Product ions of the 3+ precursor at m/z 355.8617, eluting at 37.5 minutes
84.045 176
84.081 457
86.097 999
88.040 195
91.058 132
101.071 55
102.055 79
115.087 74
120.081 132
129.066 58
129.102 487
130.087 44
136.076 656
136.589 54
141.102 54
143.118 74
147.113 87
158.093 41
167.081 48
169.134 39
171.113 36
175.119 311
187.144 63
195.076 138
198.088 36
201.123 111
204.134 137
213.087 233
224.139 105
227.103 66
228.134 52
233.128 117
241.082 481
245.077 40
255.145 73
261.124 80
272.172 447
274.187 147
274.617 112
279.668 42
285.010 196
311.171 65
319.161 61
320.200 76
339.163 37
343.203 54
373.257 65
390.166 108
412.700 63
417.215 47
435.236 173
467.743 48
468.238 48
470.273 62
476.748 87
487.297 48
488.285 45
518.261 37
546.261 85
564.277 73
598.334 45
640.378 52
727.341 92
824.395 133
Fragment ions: 175.119 = y1 +R; 272.172 = y2 +P; 136.589 = y2²⁺; 435.236 = y3 +Y; 564.277 = y4 +E; 727.341 = y5 +Y; 824.395 = y6 +P; 412.700 = y6²⁺; 476.748 = y7²⁺ +K; 158.093 = y1-NH3; 255.145 = y2-NH3; 467.743 = y7-H2O²⁺; 468.238 = y7-NH3²⁺; 390.166 = int(PYE); 518.261 = int(KPYE); 84.045 = imm E-H2O; 84.081 = imm K-NH3; 86.097 = imm L/I; 102.055 = imm E; 136.076 = imm Y
Match: IKPYEYPR 99%
Modifications: none
Formula: C51H76N12O13
Calculated monoisotopic mass: 1064.5655 Da
Precursor mass error: -2.1 ppm
Explained intensity: 48%
Backbone bonds with an ion: 7 of 7
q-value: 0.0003
Taxon: Segatella baroniae
Residues the ladder does not order: none

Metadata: Organism of origin: Segatella baroniae B14. Conditions of this sample: strain: B14; material: cells; medium: M2-B. Protease: trypsin. Tandem mass spectra were obtained on Q Exactive HF by means of HCD fragmentation.